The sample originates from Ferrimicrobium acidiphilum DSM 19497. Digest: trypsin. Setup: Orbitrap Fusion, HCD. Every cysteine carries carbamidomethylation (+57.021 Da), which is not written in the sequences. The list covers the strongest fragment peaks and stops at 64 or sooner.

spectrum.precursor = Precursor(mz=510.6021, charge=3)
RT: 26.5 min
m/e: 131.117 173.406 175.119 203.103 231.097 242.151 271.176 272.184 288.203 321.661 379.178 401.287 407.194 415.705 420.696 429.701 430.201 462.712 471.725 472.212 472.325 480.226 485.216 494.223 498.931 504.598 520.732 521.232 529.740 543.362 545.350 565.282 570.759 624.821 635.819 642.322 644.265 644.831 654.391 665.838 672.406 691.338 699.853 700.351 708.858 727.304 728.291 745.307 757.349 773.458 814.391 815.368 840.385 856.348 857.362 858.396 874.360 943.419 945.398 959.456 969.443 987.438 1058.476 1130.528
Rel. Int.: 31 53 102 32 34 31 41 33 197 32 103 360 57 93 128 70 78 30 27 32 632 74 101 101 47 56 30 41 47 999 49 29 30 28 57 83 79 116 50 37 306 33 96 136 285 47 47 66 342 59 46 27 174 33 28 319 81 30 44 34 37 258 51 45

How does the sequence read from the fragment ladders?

Precursor at m/z 510.6021 and 3+, hence neutral mass 1528.784 Da.

y ladder from the C-terminus, baseline water + proton = 19.018:
y1 175.119: +156.101 = R
y2 288.203: +113.084 = L/I
y3 401.287: +113.084 = L/I
y4 472.325: +71.038 = A
y5 543.362: +71.037 = A
y6 672.406: +129.044 = E
y7 773.458: +101.052 = T
Taking the last y ion from MH+ leaves 756.33 = a gap of unknown composition

b-ion series, N-terminus onward, starting at 1.007 (a proton):
b2 242.151: +241.144 = a gap that fits L/I + Q (order open)
b ion 642.322: +400.171 = a gap of unknown composition
b ion 757.349: +115.027 = D
b ion 858.396: +101.047 = T
b ion 987.438: +129.042 = E
b ion 1058.476: +71.038 = A

Result: <241.144><400.171>DTEAALLR, incomplete where a mass is shown. Read L as L or I.

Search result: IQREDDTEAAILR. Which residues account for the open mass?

IQ accounts for the 241.144 gap (calc. 241.143).
RED accounts for the 400.171 gap (calc. 400.171).
Total: 1528.785 Da calculated, 1528.784 Da from the precursor.

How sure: near certain
Fragment ions:
175.12	y1
203.10	internal TE-28
231.10	internal TE
242.15	b2
271.18	y2-17
272.18	y5^2
288.20	y2
321.66	b5^2
379.18	b6^2
401.29	y3
420.70	b7-18^2
429.70	b7^2
472.33	y4
485.22	b8-18^2
494.22	b8^2
504.60	p-18^3
520.73	b9-18^2
521.23	b9-17^2
529.74	b9^2
543.36	y5
635.82	y11-18^2
642.32	b5
644.83	y11^2
654.39	y6-18
672.41	y6
699.85	y12-18^2
700.35	y12-17^2
708.86	y12^2
757.35	b6
773.46	y7
840.39	b7-18
858.40	b7
987.44	b8
1058.48	b9